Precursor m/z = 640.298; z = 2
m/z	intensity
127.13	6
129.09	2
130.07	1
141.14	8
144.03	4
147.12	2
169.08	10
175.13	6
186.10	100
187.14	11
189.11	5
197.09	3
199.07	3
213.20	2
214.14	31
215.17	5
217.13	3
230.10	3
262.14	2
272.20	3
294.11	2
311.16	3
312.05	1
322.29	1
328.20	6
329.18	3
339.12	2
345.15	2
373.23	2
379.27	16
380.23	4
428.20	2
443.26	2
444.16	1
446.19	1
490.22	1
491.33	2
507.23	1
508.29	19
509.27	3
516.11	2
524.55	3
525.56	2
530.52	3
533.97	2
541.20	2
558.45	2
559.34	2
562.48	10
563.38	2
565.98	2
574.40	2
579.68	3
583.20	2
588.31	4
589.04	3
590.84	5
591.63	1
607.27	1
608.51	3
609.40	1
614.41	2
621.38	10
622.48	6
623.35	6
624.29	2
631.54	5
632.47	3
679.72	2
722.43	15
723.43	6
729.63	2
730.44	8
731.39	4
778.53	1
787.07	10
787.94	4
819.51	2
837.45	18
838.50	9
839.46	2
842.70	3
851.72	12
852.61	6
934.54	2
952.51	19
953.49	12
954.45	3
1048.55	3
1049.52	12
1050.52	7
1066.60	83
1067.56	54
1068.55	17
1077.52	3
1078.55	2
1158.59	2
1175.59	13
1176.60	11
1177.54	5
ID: NVNDDTIEGFR
Reliability: 99%
Other possibilities: none close
Modifications: none
Molecular formula: C53H82N16O21
Share of listed intensity explained: 61%
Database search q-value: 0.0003
From protein: Carbamoyl phosphate synthase small chain (carA, B8I8A7)
Annotated peaks: 186.10 = a2, 1066.60 = y9, 1067.56 = y9 iso1, 214.14 = b2, 952.51 = y8, 508.29 = y4, 837.45 = y7, 379.27 = y3, 722.43 = y6, 1049.52 = y9-NH3, 953.49 = y8 iso1, 621.38 = y5, 838.50 = y7 iso1, 1050.52 = y9-NH3 iso1, 723.43 = y6 iso1, 175.13 = y1, 328.20 = b3, 380.23 = y3 iso1, 509.27 = y4 iso1, 1048.55 = y9-H2O, 311.16 = b3-NH3, 197.09 = b2-NH3, 1077.52 = a10, 541.20 = b5-NH3

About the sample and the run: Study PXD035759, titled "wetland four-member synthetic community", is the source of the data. Experimental condition: organism: Ruminiclostridium cellulolyticum + Desulfovibrio vulgaris + Methanospirillum hungatei + Methanosaeta concilii; strain: H10 + Hildenborough + JF-1 + GP6; material: cells (quad-culture cell pellet); medium: modified VM medium with 10 g/L cellulose. Digestion: trypsin. How were the spectra acquired? On LTQ Orbitrap Elite, using HCD. Expect fragment mass errors of up to 0.5 m/z.